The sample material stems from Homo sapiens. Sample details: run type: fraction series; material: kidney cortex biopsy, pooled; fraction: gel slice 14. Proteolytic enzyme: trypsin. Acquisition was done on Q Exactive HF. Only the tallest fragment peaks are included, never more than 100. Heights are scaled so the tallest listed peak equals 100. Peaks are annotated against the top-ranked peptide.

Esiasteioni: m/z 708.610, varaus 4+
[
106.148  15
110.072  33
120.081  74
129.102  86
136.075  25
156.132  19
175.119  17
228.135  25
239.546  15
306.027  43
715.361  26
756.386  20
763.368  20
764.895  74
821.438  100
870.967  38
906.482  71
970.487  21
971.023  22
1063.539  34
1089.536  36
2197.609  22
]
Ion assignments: 110.072 [H immonium]; 120.081 [F immonium]; 136.075 [Y immonium]; 175.119 [y1]; 228.135 [internal-VQ]; 715.361 [y11(2+)]; 756.386 [y12-NH3(2+)]; 763.368 [b7]; 764.895 [y12(2+)]; 821.438 [y13(2+)]; 870.967 [y14(2+)]; 906.482 [y15(2+)]; 1063.539 [y19(2+)]
Candidate: RDGFVMGEGAAVLVLEEYEHAVQRR
Certainty: 90%
Formula: C123H195N37O38S
Calculated mass: 2830.4184 Da
Matched intensity: 67%
Cleavages seen: 8 of 24
Source protein: 3-oxoacyl-[acyl-carrier-protein] synthase, mitochondrial (OXSM, Q9NWU1)
Residues: 271-295
Measured neutral mass: 2830.411 Da
Residues whose order the peaks leave open: R1-M6, E8-A10, L15-R24